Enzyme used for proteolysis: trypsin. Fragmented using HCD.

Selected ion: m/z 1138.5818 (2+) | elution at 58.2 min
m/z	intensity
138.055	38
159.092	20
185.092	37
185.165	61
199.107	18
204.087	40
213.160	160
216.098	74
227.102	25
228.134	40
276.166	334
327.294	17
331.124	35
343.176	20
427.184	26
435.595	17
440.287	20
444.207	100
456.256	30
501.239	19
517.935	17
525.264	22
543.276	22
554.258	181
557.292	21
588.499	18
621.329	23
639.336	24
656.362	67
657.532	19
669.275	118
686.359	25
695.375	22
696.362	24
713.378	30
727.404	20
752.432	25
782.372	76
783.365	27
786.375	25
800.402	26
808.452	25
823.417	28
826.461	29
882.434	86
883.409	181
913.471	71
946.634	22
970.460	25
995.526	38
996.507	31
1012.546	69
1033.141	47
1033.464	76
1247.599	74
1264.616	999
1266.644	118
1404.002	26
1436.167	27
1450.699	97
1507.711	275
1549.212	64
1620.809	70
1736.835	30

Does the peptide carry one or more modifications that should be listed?
No reportable modification.

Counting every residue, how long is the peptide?
Residues: 20.

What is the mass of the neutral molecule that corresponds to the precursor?
2275.149 Da. Working: subtract the proton mass 1.00728 from the m/z, then multiply by 2.

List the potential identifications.
VLINTDLGWPNGLTLDYDTR
Chance of being right: 0.99
Next best: -

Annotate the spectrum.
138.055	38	unassigned
159.092	20	immonium W
185.092	37	unassigned
185.165	61	a2
199.107	18	unassigned
204.087	40	unassigned
213.160	160	b2
216.098	74	internal-NT
227.102	25	unassigned
228.134	40	internal-IN
276.166	334	y2
327.294	17	unassigned
331.124	35	internal-NTD
343.176	20	unassigned
427.184	26	unassigned
435.595	17	unassigned
440.287	20	b4
444.207	100	internal-INTD
456.256	30	unassigned
501.239	19	unassigned
517.935	17	unassigned
525.264	22	unassigned
543.276	22	unassigned
554.258	181	y4
557.292	21	unassigned
588.499	18	unassigned
621.329	23	unassigned
639.336	24	b6-NH3
656.362	67	b6
657.532	19	unassigned
669.275	118	unassigned
686.359	25	unassigned
695.375	22	unassigned
696.362	24	unassigned
713.378	30	unassigned
727.404	20	unassigned
752.432	25	unassigned
782.372	76	y6
783.365	27	unassigned
786.375	25	unassigned
800.402	26	unassigned
808.452	25	b8-H2O
823.417	28	unassigned
826.461	29	b8
882.434	86	unassigned
883.409	181	y7
913.471	71	unassigned
946.634	22	unassigned
970.460	25	unassigned
995.526	38	b9-NH3
996.507	31	y8
1012.546	69	b9
1033.141	47	unassigned
1033.464	76	unassigned
1247.599	74	y11-NH3
1264.616	999	y11
1266.644	118	unassigned
1404.002	26	unassigned
1436.167	27	unassigned
1450.699	97	y12
1507.711	275	y13
1549.212	64	unassigned
1620.809	70	y14
1736.835	30	unassigned

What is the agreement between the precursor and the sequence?
Using the theoretical m/z of 1138.5815, one obtains an error of +0.3 ppm.

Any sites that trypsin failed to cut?
Missed cleavages: none.